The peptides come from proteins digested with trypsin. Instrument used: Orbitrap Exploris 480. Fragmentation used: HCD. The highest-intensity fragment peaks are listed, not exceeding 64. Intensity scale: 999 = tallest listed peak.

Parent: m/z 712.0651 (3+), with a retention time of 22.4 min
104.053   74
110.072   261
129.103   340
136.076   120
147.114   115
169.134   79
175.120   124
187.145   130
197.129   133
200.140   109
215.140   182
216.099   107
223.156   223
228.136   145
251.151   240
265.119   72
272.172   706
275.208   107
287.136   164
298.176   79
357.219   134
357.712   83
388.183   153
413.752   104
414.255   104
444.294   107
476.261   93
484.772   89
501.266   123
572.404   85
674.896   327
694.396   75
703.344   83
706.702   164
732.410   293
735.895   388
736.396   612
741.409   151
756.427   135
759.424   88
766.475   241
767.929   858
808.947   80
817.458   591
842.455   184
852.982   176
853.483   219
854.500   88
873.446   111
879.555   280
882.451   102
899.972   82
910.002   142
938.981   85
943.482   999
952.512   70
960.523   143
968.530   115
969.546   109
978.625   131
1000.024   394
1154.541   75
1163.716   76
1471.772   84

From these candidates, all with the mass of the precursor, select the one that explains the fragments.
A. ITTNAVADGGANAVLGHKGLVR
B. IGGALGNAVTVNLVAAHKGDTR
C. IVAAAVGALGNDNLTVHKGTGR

A

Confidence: secure, 99%
Assigned peaks: 175.120 y1+, 444.294 y4+, 766.475 y7+, 879.555 y8+, 978.625 y9+, 674.896 y14++, 732.410 y15++, 767.929 y16++, 817.458 y17++, 852.982 y18++, 910.002 y19++, 960.523 y20++, 215.140 b2+, 501.266 b5+, 808.947 y17-NH3++, 197.129 b2-H2O+, 298.176 b3-H2O+, 187.145 a2+, 287.136 int(TNA), 388.183 int(TTNA), 110.072 imm(H), 853.483 y18++ iso1